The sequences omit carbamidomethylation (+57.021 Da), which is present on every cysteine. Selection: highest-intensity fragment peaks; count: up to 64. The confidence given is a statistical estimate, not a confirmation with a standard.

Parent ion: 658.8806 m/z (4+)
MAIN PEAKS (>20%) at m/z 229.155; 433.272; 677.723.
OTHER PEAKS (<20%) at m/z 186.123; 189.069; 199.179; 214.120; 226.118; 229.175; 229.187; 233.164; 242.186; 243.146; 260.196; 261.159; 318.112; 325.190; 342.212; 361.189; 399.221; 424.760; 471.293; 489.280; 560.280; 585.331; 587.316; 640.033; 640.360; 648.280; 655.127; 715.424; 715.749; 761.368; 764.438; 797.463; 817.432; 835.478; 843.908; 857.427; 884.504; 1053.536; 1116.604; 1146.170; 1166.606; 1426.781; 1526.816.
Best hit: KNVFIIGATNRPDIIDPAVLRPGR
Probability correct: 90%
Elemental formula: C118H198N36O32 | Precursor mass error: -1.5 ppm | Matched intensity: 59% | Cleavages seen: 8 of 23 | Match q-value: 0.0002 | Precursor neutral mass: 2631.493 Da | Stretches of unproven order: G7-D13, I14-D16, P17-R24
Peak labels:
  433.272 y8++
  640.033 y18+++
  677.723 y19+++ +I
  715.424 y20+++ +I
  1146.170 y21++ +F
  764.438 y21+++
  797.463 y22+++ +V
  835.478 y23+++ +N
  243.146 b2 +KN
  342.212 b3 +V
  489.280 b4 +F
  1426.781 b13
  884.504 b16++ +IID
  424.760 y8-NH3++
  226.118 b2-NH3
  325.190 b3-NH3
  585.331 b5-NH3
  186.123 int NV-CO
  214.120 int NV
  233.164 int FI-CO
  261.159 int FI
  361.189 int NVF

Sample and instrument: Species sampled: Caenorhabditis elegans. The digesting enzyme was trypsin. Instrument: Q Exactive HF (fragmentation by HCD).